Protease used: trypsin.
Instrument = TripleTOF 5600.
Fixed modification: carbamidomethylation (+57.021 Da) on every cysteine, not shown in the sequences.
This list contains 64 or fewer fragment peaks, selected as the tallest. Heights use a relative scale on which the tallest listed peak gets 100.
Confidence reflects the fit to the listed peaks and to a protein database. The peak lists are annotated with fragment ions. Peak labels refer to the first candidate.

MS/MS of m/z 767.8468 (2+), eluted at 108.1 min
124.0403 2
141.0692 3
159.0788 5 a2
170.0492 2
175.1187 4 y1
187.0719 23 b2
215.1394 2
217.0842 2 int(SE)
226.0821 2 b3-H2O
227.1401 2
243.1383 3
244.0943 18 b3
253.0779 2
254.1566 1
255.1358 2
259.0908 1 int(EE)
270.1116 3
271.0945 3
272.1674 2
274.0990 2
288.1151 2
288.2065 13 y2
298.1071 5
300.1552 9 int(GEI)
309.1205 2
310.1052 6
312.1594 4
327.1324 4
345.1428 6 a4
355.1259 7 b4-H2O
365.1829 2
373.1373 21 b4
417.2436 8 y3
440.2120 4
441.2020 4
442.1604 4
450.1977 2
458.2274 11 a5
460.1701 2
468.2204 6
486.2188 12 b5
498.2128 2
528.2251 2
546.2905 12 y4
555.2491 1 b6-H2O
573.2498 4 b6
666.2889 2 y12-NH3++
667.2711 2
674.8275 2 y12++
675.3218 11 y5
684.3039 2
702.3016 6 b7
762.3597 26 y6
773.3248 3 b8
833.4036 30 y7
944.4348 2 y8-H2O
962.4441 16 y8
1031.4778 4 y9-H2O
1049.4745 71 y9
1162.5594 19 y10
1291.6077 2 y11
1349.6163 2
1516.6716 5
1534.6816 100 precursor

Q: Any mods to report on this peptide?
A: Yes, it has deamidation on Q12.

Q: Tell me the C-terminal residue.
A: Arginine, written R.

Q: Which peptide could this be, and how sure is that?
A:
1. GEGEISEASEEQ(deam)IR (confidence 0.99)

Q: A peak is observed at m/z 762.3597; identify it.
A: The peak at m/z 762.3597 comes from y6, that is, the last 6 residues (SEEQIR), charge 1+.